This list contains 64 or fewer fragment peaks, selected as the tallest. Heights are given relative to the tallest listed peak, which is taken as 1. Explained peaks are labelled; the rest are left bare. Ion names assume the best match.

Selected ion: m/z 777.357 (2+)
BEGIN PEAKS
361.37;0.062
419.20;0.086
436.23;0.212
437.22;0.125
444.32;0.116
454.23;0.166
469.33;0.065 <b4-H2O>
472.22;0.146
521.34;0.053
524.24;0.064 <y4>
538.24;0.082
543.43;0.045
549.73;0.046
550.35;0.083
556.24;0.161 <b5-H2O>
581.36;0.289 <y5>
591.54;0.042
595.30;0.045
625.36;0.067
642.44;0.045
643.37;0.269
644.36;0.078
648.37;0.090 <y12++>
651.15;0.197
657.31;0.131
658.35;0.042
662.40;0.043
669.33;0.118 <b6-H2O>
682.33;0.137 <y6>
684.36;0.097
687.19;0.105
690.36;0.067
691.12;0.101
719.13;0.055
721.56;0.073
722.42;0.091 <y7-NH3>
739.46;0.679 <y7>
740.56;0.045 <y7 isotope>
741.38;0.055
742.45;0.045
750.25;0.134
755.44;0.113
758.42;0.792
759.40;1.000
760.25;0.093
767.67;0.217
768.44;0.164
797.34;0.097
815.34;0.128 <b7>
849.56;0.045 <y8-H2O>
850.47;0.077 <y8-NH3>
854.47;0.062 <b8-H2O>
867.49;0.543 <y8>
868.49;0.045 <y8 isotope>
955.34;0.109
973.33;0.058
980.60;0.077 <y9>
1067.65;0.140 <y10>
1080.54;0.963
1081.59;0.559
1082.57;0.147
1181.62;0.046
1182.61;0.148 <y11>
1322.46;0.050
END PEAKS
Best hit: EELDSIQGTGYEGR [0.99]
Modified residues: none

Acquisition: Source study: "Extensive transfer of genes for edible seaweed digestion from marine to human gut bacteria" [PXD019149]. Origin (species): Bacteroides thetaiotaomicron. Sample details: strain: 3731. Digestion: trypsin. Instrument used: LTQ Orbitrap Classic. MS2 resolution: low (0.5 m/z tolerance).